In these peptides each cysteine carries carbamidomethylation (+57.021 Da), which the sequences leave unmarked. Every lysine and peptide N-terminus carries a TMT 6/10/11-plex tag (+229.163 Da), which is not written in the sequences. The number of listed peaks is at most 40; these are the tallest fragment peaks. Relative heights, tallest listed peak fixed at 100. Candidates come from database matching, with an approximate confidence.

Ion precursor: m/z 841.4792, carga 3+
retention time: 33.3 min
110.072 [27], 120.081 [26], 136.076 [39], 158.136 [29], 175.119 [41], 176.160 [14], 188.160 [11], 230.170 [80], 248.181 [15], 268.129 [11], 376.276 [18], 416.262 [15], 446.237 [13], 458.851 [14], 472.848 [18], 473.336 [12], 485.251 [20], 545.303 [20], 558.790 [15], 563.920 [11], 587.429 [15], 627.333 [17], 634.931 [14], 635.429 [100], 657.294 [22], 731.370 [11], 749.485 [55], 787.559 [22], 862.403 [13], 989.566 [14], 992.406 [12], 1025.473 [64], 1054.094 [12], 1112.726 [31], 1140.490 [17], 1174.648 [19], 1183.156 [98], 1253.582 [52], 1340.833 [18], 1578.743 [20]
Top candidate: KKPLDIDYMGEEQLR (prob. 99%)
Precursor mass error: -1.0 ppm; Bonds covered: 10 of 14; Source protein: Troponin T, slow skeletal muscle (TNNT1, P13805); Position in protein: 190-204; Neutral mass: 2521.416 Da
Peak labels: 136.076: Imm-Y; 175.119: y1; 230.170: tag ion; 416.262: y3; 472.848: b2^2; 545.303: y4; 587.429: b1; 635.429: b5^2; 731.370: y6; 749.485: b7^2; 862.403: y7; 989.566: b11^2; 1025.473: y8; 1054.094: b12^2; 1140.490: y9; 1253.582: y10; 1578.743: y13

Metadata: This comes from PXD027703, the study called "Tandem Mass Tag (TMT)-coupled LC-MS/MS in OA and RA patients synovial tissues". Sample origin: Homo sapiens. Experimental condition: run type: fraction series; material: synovial tissue; mixed groups: rheumatoid arthritis pools and osteoarthritis pools; extract: high pH reversed-phase peptide fraction. The peptides come from proteins digested with trypsin. MS2 spectra: HCD, acquired on Q Exactive.